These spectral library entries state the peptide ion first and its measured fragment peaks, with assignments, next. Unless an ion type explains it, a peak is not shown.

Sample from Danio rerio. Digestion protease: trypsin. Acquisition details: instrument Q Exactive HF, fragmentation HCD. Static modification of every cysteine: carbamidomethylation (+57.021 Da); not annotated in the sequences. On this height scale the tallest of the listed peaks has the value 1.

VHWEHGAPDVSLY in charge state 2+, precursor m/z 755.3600
x:110.072, RelativeIntensity:0.342, assignment:imm(H)
x:136.076, RelativeIntensity:0.511, assignment:imm(Y)
x:173.129, RelativeIntensity:0.398, assignment:internal SL-CO
x:182.082, RelativeIntensity:0.365, assignment:y1
x:201.123, RelativeIntensity:0.372, assignment:internal SL
x:213.089, RelativeIntensity:0.283, assignment:internal PD
x:237.135, RelativeIntensity:0.631, assignment:b2
x:295.166, RelativeIntensity:0.305, assignment:y2
x:399.187, RelativeIntensity:0.154, assignment:internal PDVS
x:409.192, RelativeIntensity:0.218, assignment:b7++
x:515.233, RelativeIntensity:0.717, assignment:b9++
x:552.259, RelativeIntensity:0.163, assignment:b4
x:564.768, RelativeIntensity:0.188, assignment:b10++
x:565.268, RelativeIntensity:0.219, assignment:b10++ iso1
x:599.278, RelativeIntensity:1.000, assignment:b11-H2O++
x:608.287, RelativeIntensity:0.311, assignment:b11++
x:608.783, RelativeIntensity:0.326, assignment:b11++ iso1
x:689.320, RelativeIntensity:0.154, assignment:b5
x:746.335, RelativeIntensity:0.207, assignment:b6
x:789.381, RelativeIntensity:0.195, assignment:a7
x:817.375, RelativeIntensity:0.868, assignment:b7
x:1029.461, RelativeIntensity:0.405, assignment:b9
x:1128.518, RelativeIntensity:0.253, assignment:b10
x:1197.553, RelativeIntensity:0.561, assignment:b11-H2O
x:1215.563, RelativeIntensity:0.195, assignment:b11
Est. probability: 99%

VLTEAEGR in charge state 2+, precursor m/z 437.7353
x:158.092, RelativeIntensity:0.060, assignment:y1-NH3
x:175.120, RelativeIntensity:0.219, assignment:y1
x:185.165, RelativeIntensity:0.640, assignment:a2
x:197.129, RelativeIntensity:0.082, assignment:internal LT-H2O
x:203.103, RelativeIntensity:0.047, assignment:internal TE-CO
x:213.160, RelativeIntensity:0.234, assignment:b2
x:215.139, RelativeIntensity:0.087, assignment:internal LT
x:231.097, RelativeIntensity:0.058, assignment:internal TE
x:232.141, RelativeIntensity:0.158, assignment:y2
x:361.184, RelativeIntensity:0.052, assignment:y3
x:379.197, RelativeIntensity:0.097, assignment:y7-H2O++
x:428.726, RelativeIntensity:0.051, assignment:p-H2O++
x:432.221, RelativeIntensity:0.257, assignment:y4
x:561.264, RelativeIntensity:0.204, assignment:y5
x:662.312, RelativeIntensity:1.000, assignment:y6
x:757.384, RelativeIntensity:0.048, assignment:y7-H2O
x:775.395, RelativeIntensity:0.188, assignment:y7
Est. probability: 99%

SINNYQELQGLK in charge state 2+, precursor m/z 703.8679
x:129.102, RelativeIntensity:0.328, assignment:y1-H2O
x:136.076, RelativeIntensity:0.392, assignment:imm(Y)
x:147.113, RelativeIntensity:0.244, assignment:y1
x:173.129, RelativeIntensity:1.000, assignment:a2
x:201.124, RelativeIntensity:0.341, assignment:b2
x:229.094, RelativeIntensity:0.166, assignment:internal NN
x:292.129, RelativeIntensity:0.117, assignment:internal YQ
x:317.219, RelativeIntensity:0.232, assignment:y3
x:392.157, RelativeIntensity:0.138, assignment:internal NNY
x:445.277, RelativeIntensity:0.205, assignment:y4
x:558.362, RelativeIntensity:0.117, assignment:y5
x:687.401, RelativeIntensity:0.257, assignment:y6
x:798.436, RelativeIntensity:0.172, assignment:y7-NH3
x:815.464, RelativeIntensity:0.528, assignment:y7
x:978.520, RelativeIntensity:0.271, assignment:y8
x:1092.569, RelativeIntensity:0.219, assignment:y9
x:1206.608, RelativeIntensity:0.363, assignment:y10
Est. probability: 99%